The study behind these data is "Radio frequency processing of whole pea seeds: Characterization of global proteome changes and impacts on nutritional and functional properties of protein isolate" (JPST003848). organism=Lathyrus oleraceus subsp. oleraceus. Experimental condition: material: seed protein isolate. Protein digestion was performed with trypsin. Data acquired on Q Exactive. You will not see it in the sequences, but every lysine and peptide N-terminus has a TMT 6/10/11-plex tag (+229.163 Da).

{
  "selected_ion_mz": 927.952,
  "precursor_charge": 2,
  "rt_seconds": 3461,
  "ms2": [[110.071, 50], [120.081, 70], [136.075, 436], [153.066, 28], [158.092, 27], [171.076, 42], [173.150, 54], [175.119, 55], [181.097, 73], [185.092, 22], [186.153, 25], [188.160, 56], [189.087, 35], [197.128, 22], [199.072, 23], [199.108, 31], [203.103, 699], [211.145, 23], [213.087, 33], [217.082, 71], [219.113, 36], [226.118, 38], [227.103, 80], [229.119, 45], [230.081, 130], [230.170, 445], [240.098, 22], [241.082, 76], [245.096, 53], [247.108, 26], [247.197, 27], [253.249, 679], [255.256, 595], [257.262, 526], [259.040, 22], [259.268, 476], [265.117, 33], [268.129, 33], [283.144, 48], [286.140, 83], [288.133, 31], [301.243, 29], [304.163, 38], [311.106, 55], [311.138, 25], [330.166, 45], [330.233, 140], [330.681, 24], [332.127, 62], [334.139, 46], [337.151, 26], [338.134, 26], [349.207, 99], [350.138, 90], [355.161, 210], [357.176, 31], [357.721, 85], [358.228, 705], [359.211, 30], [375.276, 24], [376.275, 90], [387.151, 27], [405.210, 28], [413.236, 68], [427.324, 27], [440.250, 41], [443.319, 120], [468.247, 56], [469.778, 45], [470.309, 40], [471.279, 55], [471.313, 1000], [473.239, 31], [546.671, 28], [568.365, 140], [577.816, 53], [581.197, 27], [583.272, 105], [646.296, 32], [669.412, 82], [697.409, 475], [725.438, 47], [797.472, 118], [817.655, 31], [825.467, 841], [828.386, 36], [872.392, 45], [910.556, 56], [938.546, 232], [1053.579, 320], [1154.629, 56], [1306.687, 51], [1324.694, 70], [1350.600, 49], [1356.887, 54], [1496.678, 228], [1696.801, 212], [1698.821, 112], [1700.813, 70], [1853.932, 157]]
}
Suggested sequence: QLPEQIDTSTYM(+15.99)PS 0.99
PTMs: oxidation on M12; Chemical formula: C77[13C]4H128N17[15N]O29S; Precursor neutral mass: 1853.889 Da; Order not fixed by the main ion series: S9-Y11, P13-S14
Matched peaks:
ion	m/z
imm Y	136.075
TS-18 internal	171.076
y2-18	185.092
TS internal	189.087
DT-18 internal	199.072
PE-28 internal	199.108
y2	203.103
LP internal	211.145
DT internal	217.082
PE internal	227.103
ID internal	229.119
cleaved tag	230.170
M(+15.99)P internal	245.096
TY-18 internal	247.108
TY internal	265.117
y3-64	286.140
YM(+15.99) internal	311.106
IDT internal	330.166
a1	330.233
y3-18	332.127
PEQ-18 internal	337.151
y3	350.138
PEQ internal	355.161
QID internal	357.176
b1	358.228
a2	443.319
LPEQ internal	468.247
b2	471.313
b3	568.365
PEQID internal	583.272
a4	669.412
b4	697.409
a5	797.472
b5	825.467
a6	910.556
b6	938.546
b7	1053.579
b8	1154.629
b10-18	1324.694